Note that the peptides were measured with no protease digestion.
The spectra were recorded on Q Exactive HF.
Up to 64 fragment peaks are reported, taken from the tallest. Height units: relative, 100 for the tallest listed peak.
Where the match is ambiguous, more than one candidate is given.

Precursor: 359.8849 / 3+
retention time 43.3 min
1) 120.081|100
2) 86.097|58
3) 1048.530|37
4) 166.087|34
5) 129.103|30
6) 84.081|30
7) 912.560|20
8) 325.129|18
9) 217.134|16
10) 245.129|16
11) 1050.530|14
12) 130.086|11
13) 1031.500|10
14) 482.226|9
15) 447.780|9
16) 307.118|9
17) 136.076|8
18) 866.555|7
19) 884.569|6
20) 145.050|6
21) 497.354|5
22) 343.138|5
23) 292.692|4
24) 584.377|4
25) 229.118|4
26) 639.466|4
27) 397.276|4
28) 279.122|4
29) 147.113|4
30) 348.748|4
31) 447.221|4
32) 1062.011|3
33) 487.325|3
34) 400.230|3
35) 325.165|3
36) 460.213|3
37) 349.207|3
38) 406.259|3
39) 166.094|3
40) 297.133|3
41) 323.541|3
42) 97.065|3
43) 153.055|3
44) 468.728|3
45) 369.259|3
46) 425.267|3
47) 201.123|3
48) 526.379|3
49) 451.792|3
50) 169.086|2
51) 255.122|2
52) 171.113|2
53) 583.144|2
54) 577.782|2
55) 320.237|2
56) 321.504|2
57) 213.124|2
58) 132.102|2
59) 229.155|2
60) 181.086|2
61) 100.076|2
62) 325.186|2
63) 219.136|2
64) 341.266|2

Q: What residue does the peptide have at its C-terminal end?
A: Phenylalanine (F)

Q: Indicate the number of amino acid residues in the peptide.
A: Residues: 9.

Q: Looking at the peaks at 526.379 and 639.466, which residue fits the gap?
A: The residue matching the gap of 113.087 is leucine or isoleucine (L/I), residue mass 113.084.

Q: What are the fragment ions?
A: Imm-K-NH3 (84.08), Imm-L/I (86.10), Imm-F (120.08), y1 (166.09), internal IG (171.11), b5++ (320.24), b6++ (348.75), b7++ (406.26), b8-H2O++ (447.78), b4 (526.38), b5 (639.47), a8 (884.57), b8 (912.56)

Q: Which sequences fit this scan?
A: KRKIIGDTF
Probability correct: 98%

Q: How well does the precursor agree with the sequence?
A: Error in ppm: -1.3 (calculated m/z 359.8854).

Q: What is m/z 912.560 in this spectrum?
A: Ion: b8. m/z: 912.560. Corresponds to the first 8 residues (KRKIIGDT), charge 1+.

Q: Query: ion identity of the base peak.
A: The peak at m/z 120.081 is the ion Imm-F, which here means the immonium ion of phenylalanine.